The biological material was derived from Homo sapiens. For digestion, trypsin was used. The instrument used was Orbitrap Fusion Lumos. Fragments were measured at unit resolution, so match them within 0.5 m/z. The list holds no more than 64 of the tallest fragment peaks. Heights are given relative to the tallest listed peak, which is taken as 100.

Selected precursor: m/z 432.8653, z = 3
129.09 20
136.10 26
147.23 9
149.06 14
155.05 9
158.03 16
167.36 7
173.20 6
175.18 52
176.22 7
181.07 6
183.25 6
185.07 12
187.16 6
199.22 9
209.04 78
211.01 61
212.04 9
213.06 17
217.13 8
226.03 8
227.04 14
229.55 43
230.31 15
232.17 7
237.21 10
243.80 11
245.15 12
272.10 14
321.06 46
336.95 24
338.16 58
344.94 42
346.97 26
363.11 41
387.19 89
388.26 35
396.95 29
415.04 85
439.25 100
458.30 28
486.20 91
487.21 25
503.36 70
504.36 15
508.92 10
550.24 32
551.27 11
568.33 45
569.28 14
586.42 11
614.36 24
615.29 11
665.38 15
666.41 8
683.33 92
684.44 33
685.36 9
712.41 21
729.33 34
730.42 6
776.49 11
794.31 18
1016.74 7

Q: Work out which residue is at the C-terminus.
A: The residue is arginine (R).

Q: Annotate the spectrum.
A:
immonium Y 136.10
y1 175.18
b4^2+ 243.80
b2 272.10
y2 338.16
b3 387.19
y3 439.25
a4 458.30
b4 486.20
b4 isotope 487.21
y4 568.33
y4 isotope 569.28
b5 614.36
b5 isotope 615.29
y5 683.33
y5 isotope 684.44
b6 729.33
b6 isotope 730.42
y6-NH3 794.31

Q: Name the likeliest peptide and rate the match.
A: DRDVQDETYR
Match probability: 99%
Other candidates: n/a